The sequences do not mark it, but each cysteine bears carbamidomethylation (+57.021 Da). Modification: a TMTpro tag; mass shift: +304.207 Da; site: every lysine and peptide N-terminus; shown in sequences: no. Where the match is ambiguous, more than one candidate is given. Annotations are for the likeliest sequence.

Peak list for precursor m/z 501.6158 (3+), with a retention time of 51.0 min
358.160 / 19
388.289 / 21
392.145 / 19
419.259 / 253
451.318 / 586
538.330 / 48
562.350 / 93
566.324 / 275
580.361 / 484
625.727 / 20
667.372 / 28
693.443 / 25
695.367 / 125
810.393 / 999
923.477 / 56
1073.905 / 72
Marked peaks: y_1 +K (451.318), y_2 +E (580.361), y_3 +L (693.443), b_1 +N (419.259), b_2 +F (566.324), b_3 +E (695.367), b_4 +D (810.393), b_5 +L (923.477), y_2-H2O (562.350), a_2 (538.330), a_3 (667.372), int EDL (358.160), int FED (392.145)
Best candidate: NFEDLEK - 99%
Modifications: only the fixed ones
Formula: C55[13C]14H109N11[15N]4O21
Matched intensity: 96%
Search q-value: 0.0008
Protein match: Nexilin (NEXN, Q0ZGT2)
Species: Homo sapiens

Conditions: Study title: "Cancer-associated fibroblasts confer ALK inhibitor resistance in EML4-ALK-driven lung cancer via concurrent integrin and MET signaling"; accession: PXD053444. Organism(s): Homo sapiens. The sample: run type: fraction series; extract: whole proteome (no phospho-enrichment); tmt channels: vehicle (DMSO) or ALK inhibitor (AL1), monoculture or coculture with fibroblasts, 4 replicates each; fraction: 11. Enzymatic digestion was performed using trypsin. MS/MS acquired on Q Exactive.